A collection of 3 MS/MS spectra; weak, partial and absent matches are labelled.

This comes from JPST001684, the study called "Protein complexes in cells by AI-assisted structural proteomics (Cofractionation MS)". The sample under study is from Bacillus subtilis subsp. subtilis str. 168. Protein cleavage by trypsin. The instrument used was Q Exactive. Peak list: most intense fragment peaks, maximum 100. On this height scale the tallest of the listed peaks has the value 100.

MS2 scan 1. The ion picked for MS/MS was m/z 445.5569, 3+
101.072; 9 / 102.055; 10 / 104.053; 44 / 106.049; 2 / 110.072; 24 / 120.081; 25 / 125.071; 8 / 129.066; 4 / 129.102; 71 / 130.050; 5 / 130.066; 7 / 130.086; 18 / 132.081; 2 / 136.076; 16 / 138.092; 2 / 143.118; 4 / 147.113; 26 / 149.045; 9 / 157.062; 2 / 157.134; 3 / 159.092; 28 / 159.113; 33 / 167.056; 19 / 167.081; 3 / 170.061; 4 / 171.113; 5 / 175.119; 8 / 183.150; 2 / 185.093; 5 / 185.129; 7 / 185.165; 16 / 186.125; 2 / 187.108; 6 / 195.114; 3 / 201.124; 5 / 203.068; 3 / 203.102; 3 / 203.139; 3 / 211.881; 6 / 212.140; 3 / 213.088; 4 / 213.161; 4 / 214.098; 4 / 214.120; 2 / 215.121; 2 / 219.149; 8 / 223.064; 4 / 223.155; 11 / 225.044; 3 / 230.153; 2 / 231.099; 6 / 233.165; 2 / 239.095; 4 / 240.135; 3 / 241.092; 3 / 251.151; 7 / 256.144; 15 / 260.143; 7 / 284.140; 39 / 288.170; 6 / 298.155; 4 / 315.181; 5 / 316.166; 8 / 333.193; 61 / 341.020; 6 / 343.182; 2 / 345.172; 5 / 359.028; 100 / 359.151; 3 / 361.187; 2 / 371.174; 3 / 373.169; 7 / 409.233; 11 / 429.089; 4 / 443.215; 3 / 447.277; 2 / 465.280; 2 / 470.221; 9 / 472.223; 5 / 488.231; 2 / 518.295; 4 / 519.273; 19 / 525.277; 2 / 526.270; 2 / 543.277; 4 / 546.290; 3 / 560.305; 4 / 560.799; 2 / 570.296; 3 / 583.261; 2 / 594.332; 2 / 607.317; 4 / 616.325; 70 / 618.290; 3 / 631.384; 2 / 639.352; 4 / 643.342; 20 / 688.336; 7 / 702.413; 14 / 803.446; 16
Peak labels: 147.113: y1 +K; 333.193: y2 +W; 519.273: y3 +W; 616.325: y4 +P; 260.143: b2 +MK; 361.187: b3 +T; 618.290: b5 +EQ; 129.102: y1-H2O; 130.086: y1-NH3; 315.181: y2-H2O; 316.166: y2-NH3; 343.182: b3-H2O; 472.223: b4-H2O; 470.221: internal PWW; 101.072: Imm-Q; 102.055: Imm-E; 104.053: Imm-M; 159.092: Imm-W
Peptide candidates:
#1 MKTEQTPWWK (firm)
PTMs: none
Share of listed intensity explained: 39%
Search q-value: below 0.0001
Species: Bacillus subtilis

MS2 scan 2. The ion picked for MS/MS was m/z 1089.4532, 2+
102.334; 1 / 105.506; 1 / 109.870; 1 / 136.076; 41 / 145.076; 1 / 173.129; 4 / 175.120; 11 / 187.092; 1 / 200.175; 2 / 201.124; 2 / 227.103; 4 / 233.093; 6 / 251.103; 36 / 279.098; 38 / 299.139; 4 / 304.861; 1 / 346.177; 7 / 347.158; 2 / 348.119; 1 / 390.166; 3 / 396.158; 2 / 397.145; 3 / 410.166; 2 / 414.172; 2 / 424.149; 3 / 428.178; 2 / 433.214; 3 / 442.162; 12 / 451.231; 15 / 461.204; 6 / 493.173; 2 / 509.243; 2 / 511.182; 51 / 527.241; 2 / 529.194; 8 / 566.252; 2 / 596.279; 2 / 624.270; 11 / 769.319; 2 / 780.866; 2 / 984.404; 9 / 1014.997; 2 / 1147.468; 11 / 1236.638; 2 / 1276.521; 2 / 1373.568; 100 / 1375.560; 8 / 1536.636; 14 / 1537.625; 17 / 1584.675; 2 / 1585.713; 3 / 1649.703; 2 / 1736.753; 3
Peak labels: 175.120: y1 +R; 451.231: y3 +FE; 566.252: y4 +D; 984.404: y8; 1147.468: y9 +Y; 1276.521: y10 +E; 1373.568: y11 +P; 1536.636: y12 +Y; 1649.703: y13 +I; 1736.753: y14 +S; 279.098: b2 +DY; 442.162: b3 +Y; 529.194: b4 +S; 424.149: b3-H2O; 511.182: b4-H2O; 624.270: b5-H2O; 251.103: a2; 414.172: a3; 173.129: internal SI-CO; 201.124: internal SI; 227.103: internal PE; 390.166: internal YPE; 136.076: Imm-Y
Peptide candidates:
#1 DYYSIYPEYGTMEDFER (firm)
PTMs: none
Share of listed intensity explained: 81%
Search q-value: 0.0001
Species: Bacillus subtilis

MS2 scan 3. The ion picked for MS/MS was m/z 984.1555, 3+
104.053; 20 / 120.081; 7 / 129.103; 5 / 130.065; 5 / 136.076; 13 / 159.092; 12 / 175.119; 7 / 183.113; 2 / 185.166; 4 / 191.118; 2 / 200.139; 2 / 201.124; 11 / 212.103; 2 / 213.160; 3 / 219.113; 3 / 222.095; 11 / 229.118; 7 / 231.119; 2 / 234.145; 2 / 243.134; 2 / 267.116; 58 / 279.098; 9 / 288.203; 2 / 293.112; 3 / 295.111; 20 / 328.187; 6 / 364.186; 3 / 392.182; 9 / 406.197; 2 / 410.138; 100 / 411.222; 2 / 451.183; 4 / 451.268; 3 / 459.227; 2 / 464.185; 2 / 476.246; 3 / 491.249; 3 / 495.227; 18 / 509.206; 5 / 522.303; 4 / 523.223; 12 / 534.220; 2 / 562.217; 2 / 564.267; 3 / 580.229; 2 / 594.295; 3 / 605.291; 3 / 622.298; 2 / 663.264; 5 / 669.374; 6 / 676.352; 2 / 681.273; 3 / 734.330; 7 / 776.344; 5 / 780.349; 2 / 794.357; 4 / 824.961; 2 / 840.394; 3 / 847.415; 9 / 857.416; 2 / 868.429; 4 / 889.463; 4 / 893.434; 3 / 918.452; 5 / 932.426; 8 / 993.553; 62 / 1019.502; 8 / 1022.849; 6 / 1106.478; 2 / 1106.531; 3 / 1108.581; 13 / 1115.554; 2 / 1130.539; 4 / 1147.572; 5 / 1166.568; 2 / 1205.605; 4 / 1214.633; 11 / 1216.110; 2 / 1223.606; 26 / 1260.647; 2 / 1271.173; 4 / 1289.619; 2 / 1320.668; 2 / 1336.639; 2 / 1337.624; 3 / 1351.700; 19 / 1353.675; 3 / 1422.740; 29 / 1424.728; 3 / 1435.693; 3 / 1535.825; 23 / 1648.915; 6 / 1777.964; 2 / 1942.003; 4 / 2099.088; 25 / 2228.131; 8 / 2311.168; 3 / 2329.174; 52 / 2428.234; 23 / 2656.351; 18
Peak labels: 175.119: y1 +R; 288.203: y2 +L; 451.268: y3 +Y; 522.303: y4 +A; 669.374: y5 +F; 993.553: y8 +PNI; 1108.581: y9 +D; 1223.606: y10 +D; 1351.700: y11 +K; 676.352: y11(2+); 1422.740: y12 +A; 1535.825: y13 +I; 1648.915: y14 +I; 824.961: y14(2+); 1777.964: y15 +E; 2099.088: y18 +GTY; 2228.131: y19 +E; 2329.174: y20 +T; 2428.234: y21 +V; 1214.633: y21(2+); 1271.173: y22(2+) +I; 2656.351: y23 +D; 295.111: b2 +MY; 410.138: b3 +D; 523.223: b4 +I; 622.298: b5 +V; 1205.605: y10-H2O; 2311.168: y20-H2O; 267.116: a2; 495.227: a4; 594.295: a5; 183.113: internal VT-H2O; 185.166: internal IV-CO; 191.118: internal FA-CO; 200.139: internal AK; 201.124: internal VT; 212.103: internal PN; 213.160: internal IV; 219.113: internal FA; 229.118: internal DI; 243.134: internal EI; 279.098: internal YD; 293.112: internal YE; 328.187: internal DIV; 392.182: internal YDI; 406.197: internal YEI; 451.183: internal EGTY; 491.249: internal YDIV; 104.053: Imm-M; 120.081: Imm-F; 136.076: Imm-Y
Peptide candidates:
#1 MYDIVTEGTYEIIAKDDPNIFAYLR (tentative)
#2 MYDIVTEGTYELIAKDDPNIFAYLR (tentative)
These differ only by I and L, which have the same mass.